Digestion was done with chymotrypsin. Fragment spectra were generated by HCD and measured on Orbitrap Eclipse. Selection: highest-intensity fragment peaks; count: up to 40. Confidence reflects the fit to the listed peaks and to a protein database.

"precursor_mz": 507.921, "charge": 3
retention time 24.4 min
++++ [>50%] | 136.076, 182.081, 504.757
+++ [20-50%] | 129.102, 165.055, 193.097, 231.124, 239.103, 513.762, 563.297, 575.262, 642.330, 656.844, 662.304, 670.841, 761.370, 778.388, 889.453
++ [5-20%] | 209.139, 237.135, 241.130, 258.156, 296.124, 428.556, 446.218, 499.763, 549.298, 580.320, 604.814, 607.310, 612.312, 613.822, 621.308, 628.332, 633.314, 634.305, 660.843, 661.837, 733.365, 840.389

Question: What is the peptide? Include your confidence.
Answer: TRMGESVKHVTGGY
Confidence: 0.99

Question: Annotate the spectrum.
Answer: 182.081 (y1); 239.103 (y2); 296.124 (y3); 258.156 (b2); 446.218 (b4); 575.262 (b5); 889.453 (b8); 513.762 (b9++); 563.297 (b10++); 613.822 (b11++); 642.330 (b12++); 670.841 (b13++); 241.130 (b2-NH3); 504.757 (b9-H2O++); 604.814 (b11-H2O++); 661.837 (b13-H2O++); 209.139 (int(HV-CO)); 237.135 (int(HV)); 136.076 (Imm-Y)

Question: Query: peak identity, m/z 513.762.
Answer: The identity of the m/z 513.762 peak is b9++: the first 9 residues (TRMGESVKH), charge 2+.

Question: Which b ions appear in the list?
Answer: b2, b4, b5, b8, b9, b10, b11, b12 and b13.

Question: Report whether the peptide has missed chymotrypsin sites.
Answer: None.